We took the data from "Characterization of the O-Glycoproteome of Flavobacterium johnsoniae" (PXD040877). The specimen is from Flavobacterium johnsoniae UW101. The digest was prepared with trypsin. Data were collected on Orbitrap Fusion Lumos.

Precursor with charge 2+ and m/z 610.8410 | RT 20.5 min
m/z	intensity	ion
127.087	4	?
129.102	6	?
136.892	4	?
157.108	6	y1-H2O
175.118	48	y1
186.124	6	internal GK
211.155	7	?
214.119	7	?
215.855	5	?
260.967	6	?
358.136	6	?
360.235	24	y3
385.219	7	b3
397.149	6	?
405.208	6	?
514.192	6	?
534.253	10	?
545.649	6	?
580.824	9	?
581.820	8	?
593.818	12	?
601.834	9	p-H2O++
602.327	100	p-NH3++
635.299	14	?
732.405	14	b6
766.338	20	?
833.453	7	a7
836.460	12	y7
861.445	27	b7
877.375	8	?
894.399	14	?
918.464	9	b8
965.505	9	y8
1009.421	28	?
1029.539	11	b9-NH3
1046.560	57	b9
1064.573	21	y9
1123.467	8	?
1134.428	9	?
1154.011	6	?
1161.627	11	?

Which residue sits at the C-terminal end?
R (arginine).

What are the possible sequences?
RVELAYEGKR
Est. probability: 99%
Apparently also in the isolation window: VNDQMTETER, 2+, precursor 611.77. Ions: b2 214.119, y3 405.208, y4 534.253, y5 635.299, y6 766.338, y7 894.399, y8 1009.421, y9 1123.467